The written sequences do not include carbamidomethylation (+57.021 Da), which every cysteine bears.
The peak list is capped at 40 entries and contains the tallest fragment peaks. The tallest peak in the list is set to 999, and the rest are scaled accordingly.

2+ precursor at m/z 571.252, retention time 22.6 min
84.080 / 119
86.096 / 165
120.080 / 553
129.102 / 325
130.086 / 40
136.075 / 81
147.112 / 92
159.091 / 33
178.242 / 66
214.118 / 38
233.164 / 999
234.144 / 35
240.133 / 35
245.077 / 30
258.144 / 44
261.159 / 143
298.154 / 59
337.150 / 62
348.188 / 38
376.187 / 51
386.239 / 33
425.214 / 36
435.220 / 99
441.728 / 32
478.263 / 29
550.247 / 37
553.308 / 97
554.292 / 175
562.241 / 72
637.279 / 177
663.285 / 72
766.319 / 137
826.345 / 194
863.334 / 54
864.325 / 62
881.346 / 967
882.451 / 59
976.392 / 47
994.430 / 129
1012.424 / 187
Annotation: nothing assigned
Sequences that fit: no confident match
Precursor neutral mass: 1140.489 Da

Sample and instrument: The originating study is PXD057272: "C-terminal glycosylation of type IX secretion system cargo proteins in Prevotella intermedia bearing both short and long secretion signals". Organism of origin: Prevotella intermedia ATCC 25611 = DSM 20706. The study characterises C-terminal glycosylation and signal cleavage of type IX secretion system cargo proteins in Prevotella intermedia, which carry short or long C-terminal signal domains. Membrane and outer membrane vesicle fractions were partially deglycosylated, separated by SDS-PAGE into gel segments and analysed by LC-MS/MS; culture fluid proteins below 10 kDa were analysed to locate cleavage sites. Conditions of this sample: strain: ATCC 25611; medium: brain-heart infusion and tryptic soy broth with hemin, vitamin K and cysteine; time: 24 h growth. The protease used was trypsin. The measurements used Orbitrap Fusion Lumos as the mass spectrometer and HCD for fragmentation.